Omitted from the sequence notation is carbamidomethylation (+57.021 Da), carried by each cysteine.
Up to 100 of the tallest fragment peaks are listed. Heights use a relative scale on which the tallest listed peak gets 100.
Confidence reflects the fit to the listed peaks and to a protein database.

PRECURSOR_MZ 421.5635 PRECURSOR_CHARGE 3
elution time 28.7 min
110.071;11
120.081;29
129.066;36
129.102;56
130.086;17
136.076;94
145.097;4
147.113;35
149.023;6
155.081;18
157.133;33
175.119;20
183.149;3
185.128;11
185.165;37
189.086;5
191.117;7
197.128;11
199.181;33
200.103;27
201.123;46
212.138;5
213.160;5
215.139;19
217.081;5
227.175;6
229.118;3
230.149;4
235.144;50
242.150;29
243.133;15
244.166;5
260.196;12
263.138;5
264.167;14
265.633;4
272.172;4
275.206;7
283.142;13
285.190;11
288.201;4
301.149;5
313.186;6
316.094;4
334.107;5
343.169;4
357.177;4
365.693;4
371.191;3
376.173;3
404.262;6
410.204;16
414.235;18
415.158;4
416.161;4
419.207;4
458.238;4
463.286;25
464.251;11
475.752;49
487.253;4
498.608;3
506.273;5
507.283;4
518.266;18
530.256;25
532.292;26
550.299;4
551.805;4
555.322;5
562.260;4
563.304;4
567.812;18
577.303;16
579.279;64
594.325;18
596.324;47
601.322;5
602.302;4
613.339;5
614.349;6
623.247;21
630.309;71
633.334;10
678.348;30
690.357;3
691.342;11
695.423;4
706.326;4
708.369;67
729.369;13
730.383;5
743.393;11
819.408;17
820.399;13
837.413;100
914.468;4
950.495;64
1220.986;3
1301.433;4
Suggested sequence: AGAIIENMSTKK (0.99)
Modified residues: none
Chemical formula: C53H95N15O18S
Calculated monoisotopic mass: 1261.6700 Da
Error: -1.1 ppm
Protein's organism: Homo sapiens
Stretches of unproven order: S9-T10
Assigned peaks: 129.066 -> b2, 129.102 -> y1-H2O, 130.086 -> y1-NH3, 147.113 -> y1, 200.103 -> b3, 242.150 -> internal-GAI, 275.206 -> y2, 285.190 -> a4, 313.186 -> b4, 357.177 -> internal-IEN, 410.204 -> y7-H2O 2+, 419.207 -> y7 2+, 463.286 -> y4, 475.752 -> y8 2+, 532.292 -> y9 2+, 567.812 -> y10 2+, 577.303 -> y5-NH3, 594.325 -> y5, 596.324 -> y11 2+, 690.357 -> y6-H2O, 691.342 -> y6-NH3, 708.369 -> y6, 819.408 -> y7-H2O, 837.413 -> y7, 950.495 -> y8

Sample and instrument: Sample from Homo sapiens. The digesting enzyme was trypsin. The fragmentation method was HCD.